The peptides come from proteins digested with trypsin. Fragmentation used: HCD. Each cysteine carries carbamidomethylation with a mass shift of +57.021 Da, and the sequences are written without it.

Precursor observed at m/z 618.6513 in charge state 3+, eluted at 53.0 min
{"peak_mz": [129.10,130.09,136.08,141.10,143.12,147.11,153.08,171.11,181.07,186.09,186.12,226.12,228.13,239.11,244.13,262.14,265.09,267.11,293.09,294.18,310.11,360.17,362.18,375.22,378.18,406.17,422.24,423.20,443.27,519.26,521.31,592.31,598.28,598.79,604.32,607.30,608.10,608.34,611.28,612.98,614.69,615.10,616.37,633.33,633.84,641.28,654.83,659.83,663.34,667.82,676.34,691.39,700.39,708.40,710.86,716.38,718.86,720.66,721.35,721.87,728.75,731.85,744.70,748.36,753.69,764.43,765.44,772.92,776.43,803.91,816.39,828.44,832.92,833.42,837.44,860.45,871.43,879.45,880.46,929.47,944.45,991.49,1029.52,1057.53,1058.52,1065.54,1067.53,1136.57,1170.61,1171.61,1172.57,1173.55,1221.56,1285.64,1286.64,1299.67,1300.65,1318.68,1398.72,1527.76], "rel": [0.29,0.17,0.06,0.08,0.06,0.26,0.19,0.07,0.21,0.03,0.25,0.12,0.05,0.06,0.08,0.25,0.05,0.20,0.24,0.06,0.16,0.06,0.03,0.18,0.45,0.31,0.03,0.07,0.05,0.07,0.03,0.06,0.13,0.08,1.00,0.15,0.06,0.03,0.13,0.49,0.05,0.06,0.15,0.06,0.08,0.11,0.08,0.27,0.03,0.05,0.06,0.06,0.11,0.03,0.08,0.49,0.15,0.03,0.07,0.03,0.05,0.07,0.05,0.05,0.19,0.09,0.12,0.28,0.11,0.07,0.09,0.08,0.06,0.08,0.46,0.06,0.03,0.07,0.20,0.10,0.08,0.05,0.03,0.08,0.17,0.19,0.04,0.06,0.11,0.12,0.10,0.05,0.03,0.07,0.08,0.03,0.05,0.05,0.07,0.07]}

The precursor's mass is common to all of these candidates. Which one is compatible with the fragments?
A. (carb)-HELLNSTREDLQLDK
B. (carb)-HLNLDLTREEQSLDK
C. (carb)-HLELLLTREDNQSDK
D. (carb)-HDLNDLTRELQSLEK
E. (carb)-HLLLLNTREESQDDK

A, (carb)-HELLNSTREDLQLDK. In terms of matched b and y ions, the counts are 12 for A, 5 for B, 9 for C, 3 for D and 7 for E.

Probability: 0.99
Matched peaks: 129.10 y1-H2O; 130.09 y1-NH3; 147.11 y1; 153.08 a1; 181.07 b1; 244.13 y2-H2O; 262.14 y2; 310.11 b2; 375.22 y3; 423.20 b3; 611.28 b10-NH3(2+); 612.98 p-NH3(3+); 616.37 y5; 659.83 y11(2+); 667.82 b11-NH3(2+); 676.34 b11(2+); 716.38 y12(2+); 731.85 b12-NH3(2+); 772.92 y13(2+); 828.44 y14-H2O(2+); 837.44 y14(2+); 1221.56 b10-NH3; 1300.65 y11-H2O